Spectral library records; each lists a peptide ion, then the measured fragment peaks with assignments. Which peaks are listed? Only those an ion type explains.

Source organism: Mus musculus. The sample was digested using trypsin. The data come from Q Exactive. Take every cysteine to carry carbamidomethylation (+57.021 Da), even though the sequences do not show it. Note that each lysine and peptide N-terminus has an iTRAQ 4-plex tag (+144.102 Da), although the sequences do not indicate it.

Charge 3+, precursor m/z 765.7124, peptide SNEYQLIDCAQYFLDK
* 291.21 [100] y1
* 879.43 [74] b6
* 475.23 [63] b3
* 638.29 [57] b4
* 666.40 [50] y4
* 519.33 [47] y3
* 406.24 [42] y2
* 136.08 [34] imm Y
* 829.46 [33] y5
* 276.07 [16] int DC
* 992.52 [14] b7
* 610.29 [13] a4
* 120.08 [13] imm F
* 1107.54 [12] b8
* 940.49 [12] y6-NH3
* 133.04 [10] imm C(cam)
* 447.23 [8] a3
* 957.52 [8] y6
* 346.18 [8] b2
* 283.14 [8] int YF-CO
* 101.07 [8] imm Q
* 145.11 [7] tag ion
* 347.10 [7] int DCA
* 360.13 [7] int CAQ
* 292.13 [7] int YQ
* 851.44 [6] a6
* 200.10 [6] int AQ
* 862.41 [6] b6-NH3
* 1028.55 [6] y7
* 204.08 [6] int CA-CO
* 1303.61 [6] y9
* 232.07 [6] int CA
* 199.18 [6] int LI-CO
* 229.12 [5] int ID
* 342.20 [4] int LID
* 475.16 [4] int DCAQ
* 264.13 [4] int YQ-CO
* 749.33 [4] b5-NH3
* 389.15 [4] int IDC
* 748.34 [4] b5-H2O
* 227.18 [4] int LI
* 311.14 [4] int YF
* 248.07 [3] int DC-CO
* 939.51 [3] y6-H2O
* 232.14 [3] b1
* 861.42 [3] b6-H2O
* 470.26 [3] y6-H2O++
Conf.: 0.99

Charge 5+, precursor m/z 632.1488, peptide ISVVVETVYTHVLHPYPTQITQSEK
* 507.29 [100] y3
* 543.36 [79] b4
* 291.21 [71] y1
* 444.29 [58] b3
* 618.32 [41] y4-NH3
* 642.43 [37] b5
* 420.26 [34] y2
* 635.35 [29] y4
* 771.47 [26] b6
* 110.07 [24] imm H
* 854.51 [23] b7-H2O
* 327.17 [23] int PTQ
* 861.49 [23] b14++
* 792.96 [21] b13++
* 233.13 [19] int PY-CO
* 136.08 [19] imm Y
* 101.07 [18] imm Q
* 402.25 [18] y2-H2O
* 617.34 [16] y4-H2O
* 309.16 [15] int PTQ-H2O
* 145.11 [15] tag ion
* 686.88 [14] b11++
* 953.58 [14] b8-H2O
* 872.52 [14] b7
* 426.28 [13] b3-H2O
* 309.17 [12] y4-H2O++
* 345.23 [12] b2
* 230.11 [11] int TQ
* 261.12 [11] int PY
* 416.30 [11] a3
* 258.19 [9] b1
* 991.55 [9] b16++
* 181.10 [9] int PT-H2O
* 199.11 [8] int PT
* 677.88 [8] b11-H2O++
* 661.37 [8] b16+++
* 171.11 [7] int PT-CO
* 574.66 [7] b14+++
* 588.33 [6] y9++
* 102.06 [6] imm E
* 489.28 [6] y7++
* 515.37 [6] a4
* 350.22 [6] int HVL
* 718.39 [6] y11++
Conf.: 0.99

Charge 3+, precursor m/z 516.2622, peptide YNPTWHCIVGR
* 604.32 [100] y5
* 110.07 [67] imm H
* 159.09 [45] imm W
* 741.38 [45] y6
* 422.22 [44] b2
* 444.29 [34] y4
* 602.31 [29] b4-H2O
* 175.12 [28] y1
* 620.32 [26] b4
* 371.20 [22] y6++
* 331.21 [19] y3
* 246.13 [17] int CI-CO
* 927.46 [15] y7
* 274.12 [14] int CI
* 145.11 [13] tag ion
* 308.17 [12] b1
* 298.10 [10] int HC
* 158.09 [9] y1-NH3
* 232.14 [9] y2
* 136.08 [9] imm Y
* 778.40 [9] a5
* 215.11 [9] y2-NH3
* 314.18 [8] y3-NH3
* 587.30 [7] y5-NH3
* 519.27 [7] b3
* 455.72 [6] y7-NH3++
* 592.32 [6] a4
* 563.28 [5] y9++
* 1125.56 [5] y9
* 324.15 [5] int WH
* 806.40 [5] b5
* 1028.51 [5] y8
* 788.39 [4] b5-H2O
* 373.19 [4] int CIV
* 472.23 [4] b6++
* 411.18 [4] int HCI
* 552.25 [4] b7++
* 510.25 [4] int HCIV
Conf.: 0.99

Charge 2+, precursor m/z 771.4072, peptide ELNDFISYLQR
* 274.15 [100] b1
* 616.31 [94] b4
* 926.51 [88] y7
* 246.16 [67] a1
* 175.12 [60] y1
* 1268.67 [43] y10
* 666.36 [42] y5
* 1155.58 [37] y9
* 763.38 [36] b5
* 145.11 [34] tag ion
* 1041.54 [27] y8
* 779.44 [26] y6
* 136.08 [26] imm Y
* 501.28 [25] b3
* 387.24 [24] b2
* 286.15 [24] y2-NH3
* 120.08 [19] imm F
* 945.48 [16] b7-H2O
* 579.33 [14] y4
* 399.23 [14] y3-NH3
* 377.15 [13] int NDF
* 416.26 [12] y3
* 242.15 [11] int LQ
* 876.46 [11] b6
* 735.38 [11] a5
* 303.18 [11] y2
* 762.90 [10] prec-NH3++
* 251.10 [10] int SY
* 343.16 [9] int LND
* 158.09 [9] y1-NH3
* 364.19 [9] int ISY
* 1138.56 [7] y9-NH3
* 359.24 [7] a2
* 762.40 [7] prec-H2O++
* 599.28 [7] b4-NH3
* 490.23 [7] int LNDF
* 963.49 [7] b7
* 473.29 [6] a3
* 223.11 [6] int SY-CO
* 230.08 [6] int ND
* 346.18 [6] int ISY-H2O
* 649.33 [6] y5-NH3
* 562.30 [6] y4-NH3
* 261.16 [5] int FI
* 598.30 [5] b4-H2O
* 348.19 [5] int FIS
* 201.12 [4] int IS
* 330.18 [4] int FIS-H2O
* 1108.55 [4] b8-H2O
* 1024.52 [4] y8-NH3
Conf.: 0.99

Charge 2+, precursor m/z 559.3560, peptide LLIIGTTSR
* 860.52 [100] y8
* 634.35 [79] y6
* 747.44 [65] y7
* 145.11 [55] tag ion
* 175.12 [54] y1
* 521.27 [51] y5
* 371.28 [47] b2
* 258.19 [47] b1
* 484.36 [33] b3
* 230.20 [22] a1
* 158.09 [13] y1-NH3
* 227.18 [11] int LI
* 456.37 [10] a3
* 245.12 [9] y2-NH3
* 346.17 [9] y3-NH3
* 199.18 [8] int LI-CO
* 504.24 [8] y5-NH3
* 617.33 [7] y6-NH3
* 842.51 [7] y8-H2O
* 597.45 [7] b4
* 340.26 [5] int LII
* 464.25 [5] y4
* 262.15 [4] y2
* 112.09 [4] imm R-NH3
* 343.28 [4] a2
* 616.34 [4] y6-H2O
Conf.: 0.99